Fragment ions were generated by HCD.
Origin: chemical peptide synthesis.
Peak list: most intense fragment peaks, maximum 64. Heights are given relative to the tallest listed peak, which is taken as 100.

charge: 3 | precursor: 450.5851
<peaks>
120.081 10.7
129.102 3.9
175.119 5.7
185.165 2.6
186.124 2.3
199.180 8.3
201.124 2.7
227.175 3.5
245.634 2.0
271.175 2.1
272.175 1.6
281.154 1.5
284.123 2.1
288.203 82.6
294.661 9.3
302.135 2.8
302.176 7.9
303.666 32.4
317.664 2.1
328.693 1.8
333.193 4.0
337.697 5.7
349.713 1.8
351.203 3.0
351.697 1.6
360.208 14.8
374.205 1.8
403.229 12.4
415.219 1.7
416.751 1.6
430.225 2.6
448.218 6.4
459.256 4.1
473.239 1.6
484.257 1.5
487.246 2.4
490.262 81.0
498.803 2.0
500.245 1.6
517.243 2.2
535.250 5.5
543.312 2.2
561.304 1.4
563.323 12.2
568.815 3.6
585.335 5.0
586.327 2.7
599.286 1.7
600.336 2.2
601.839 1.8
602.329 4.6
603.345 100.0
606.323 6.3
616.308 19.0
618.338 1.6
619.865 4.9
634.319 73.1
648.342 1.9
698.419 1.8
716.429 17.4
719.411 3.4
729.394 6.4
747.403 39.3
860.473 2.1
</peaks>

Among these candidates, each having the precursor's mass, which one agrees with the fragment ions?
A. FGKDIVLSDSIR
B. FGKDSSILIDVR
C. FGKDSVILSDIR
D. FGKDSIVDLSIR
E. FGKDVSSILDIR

(C)
Number of matched b and y ions: 10 for A, 5 for B, 16 for C, 11 for D and 9 for E.

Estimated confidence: 99%
Matched peaks:
- immonium F, 120.081
- y1, 175.119
- GK internal, 186.124
- IL-CO internal, 199.180
- LS internal, 201.124
- IL internal, 227.175
- y4^2, 245.634
- y2-NH3, 271.175
- DSV-H2O internal, 284.123
- y2, 288.203
- DSV internal, 302.135
- y5^2, 302.176
- b6^2, 317.664
- b3, 333.193
- y6-H2O^2, 349.713
- b7^2, 374.205
- y3, 403.229
- DSVI internal, 415.219
- b4, 448.218
- y4-NH3, 473.239
- y4, 490.262
- b5-H2O, 517.243
- b5, 535.250
- y5-H2O, 585.335
- y11^2, 601.839
- y5, 603.345
- a6, 606.323
- b6-H2O, 616.308
- b6, 634.319
- y6-H2O, 698.419
- y6, 716.429
- a7, 719.411
- b7-H2O, 729.394
- b7, 747.403